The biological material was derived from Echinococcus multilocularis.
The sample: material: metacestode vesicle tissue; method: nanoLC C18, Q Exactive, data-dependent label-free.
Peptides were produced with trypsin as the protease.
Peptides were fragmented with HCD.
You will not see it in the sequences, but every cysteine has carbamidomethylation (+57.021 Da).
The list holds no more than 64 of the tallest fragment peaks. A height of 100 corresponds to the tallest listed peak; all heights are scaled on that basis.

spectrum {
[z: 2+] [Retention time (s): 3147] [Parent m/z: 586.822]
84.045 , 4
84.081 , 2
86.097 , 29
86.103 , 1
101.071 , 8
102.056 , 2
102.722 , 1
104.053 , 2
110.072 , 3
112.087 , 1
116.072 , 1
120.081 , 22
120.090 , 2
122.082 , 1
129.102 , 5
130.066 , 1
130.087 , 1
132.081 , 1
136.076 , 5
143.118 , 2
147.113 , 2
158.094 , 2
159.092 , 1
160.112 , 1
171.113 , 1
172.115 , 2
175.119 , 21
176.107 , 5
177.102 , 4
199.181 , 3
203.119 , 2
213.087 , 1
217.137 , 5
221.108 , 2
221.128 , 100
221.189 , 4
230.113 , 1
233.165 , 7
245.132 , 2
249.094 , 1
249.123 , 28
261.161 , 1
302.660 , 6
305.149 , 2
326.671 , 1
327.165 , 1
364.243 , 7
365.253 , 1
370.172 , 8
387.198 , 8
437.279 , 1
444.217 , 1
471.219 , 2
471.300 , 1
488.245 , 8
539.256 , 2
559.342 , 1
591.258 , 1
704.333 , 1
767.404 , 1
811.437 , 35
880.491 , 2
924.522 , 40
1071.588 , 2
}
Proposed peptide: TFEQVPAPRK
Chance of being right: 75%
Close rivals: another sequence or form (prob. 25%)
Observed mass: 1171.629 Da
Fragment assignments: 147.113 = y1; 471.300 = y4; 924.522 = y8; 1071.588 = y9; 249.123 = b2; 129.102 = y1-H2O; 130.087 = y1-NH3; 221.128 = a2; 84.045 = immonium E-H2O; 84.081 = immonium K-NH3; 101.071 = immonium Q; 102.056 = immonium E; 112.087 = immonium R-NH3; 120.081 = immonium F